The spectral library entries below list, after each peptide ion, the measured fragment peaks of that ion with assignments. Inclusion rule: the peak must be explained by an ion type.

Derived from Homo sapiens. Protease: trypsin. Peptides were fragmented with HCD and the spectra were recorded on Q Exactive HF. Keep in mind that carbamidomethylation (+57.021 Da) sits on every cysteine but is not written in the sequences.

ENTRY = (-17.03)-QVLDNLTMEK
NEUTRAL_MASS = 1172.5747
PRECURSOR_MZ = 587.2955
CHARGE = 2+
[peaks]
	508.245   100 = y4
	850.400   100 = y7
	735.373   63 = y6
	147.113   62 = y1
	183.114   60 = a2
	407.198   46 = y3
	229.119   40 = internal LD
	621.329   39 = y5
	130.087   34 = y1-NH3
	258.145   32 = y2-H2O
	276.156   31 = y2
	343.162   27 = internal LDN
	833.375   26 = y7-NH3
	201.124   23 = internal LD-CO
	324.193   23 = b3
	666.349   21 = b6
	439.220   14 = b4
	230.078   13 = internal DN
	211.109   12 = b2
Estimated confidence: confident, 99%